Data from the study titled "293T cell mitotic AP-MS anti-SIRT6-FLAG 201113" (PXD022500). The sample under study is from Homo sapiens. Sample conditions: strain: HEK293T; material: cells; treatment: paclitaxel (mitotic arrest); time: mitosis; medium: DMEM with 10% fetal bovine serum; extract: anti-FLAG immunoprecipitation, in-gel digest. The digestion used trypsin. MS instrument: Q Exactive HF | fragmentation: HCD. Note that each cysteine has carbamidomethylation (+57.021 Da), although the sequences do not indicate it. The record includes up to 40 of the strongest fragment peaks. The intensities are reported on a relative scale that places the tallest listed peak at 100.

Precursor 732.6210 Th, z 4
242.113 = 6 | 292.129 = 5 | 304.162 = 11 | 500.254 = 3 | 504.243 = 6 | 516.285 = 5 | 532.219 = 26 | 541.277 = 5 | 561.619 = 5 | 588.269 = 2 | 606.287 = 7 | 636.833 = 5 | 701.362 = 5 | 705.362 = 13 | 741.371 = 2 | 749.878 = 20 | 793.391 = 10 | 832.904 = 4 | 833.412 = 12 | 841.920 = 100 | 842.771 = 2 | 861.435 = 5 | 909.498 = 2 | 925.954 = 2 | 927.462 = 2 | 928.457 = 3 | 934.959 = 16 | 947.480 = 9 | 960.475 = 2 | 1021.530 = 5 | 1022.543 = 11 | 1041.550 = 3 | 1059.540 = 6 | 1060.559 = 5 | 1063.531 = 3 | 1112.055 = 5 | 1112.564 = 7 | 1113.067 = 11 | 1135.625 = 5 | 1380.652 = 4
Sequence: YGAASGVVPGSLWPSPEQLRELEAEER
Probability: 0.90
Chemical formula: C129H199N35O43
Calculated mass: 2926.4461 Da
Precursor error: +3.0 ppm
Intensity explained: 73%
Backbone bonds with an ion: 11 of 26
Protein match: Large ribosomal subunit protein mL64 (GADD45GIP1, Q8TAE8)
Observed mass: 2926.455 Da
Stretches of unproven order: Y1-A3, A4-V7, G10-L12, P16-E17, Q18-E23, A24-E25, E26-R27
What each peak is: 242.11: PGS internal | 292.13: b3 | 304.16: y2 | 500.25: y12(3+) | 504.24: y4 | 541.28: PGSLW internal | 561.62: y14(3+) | 606.29: b7 | 636.83: y10(2+) | 705.36: b8 | 741.37: y12-NH3(2+) | 749.88: y12(2+) | 793.39: y13(2+) | 833.41: y14-NH3(2+) | 841.92: y14(2+) | 925.95: y15-H2O(2+) | 928.46: b11-H2O | 934.96: y15(2+) | 1059.54: b12 | 1063.53: y18(2+) | 1112.06: y19(2+) | 1112.56: y19(2+) isotope | 1113.07: y19(2+) 2nd isotope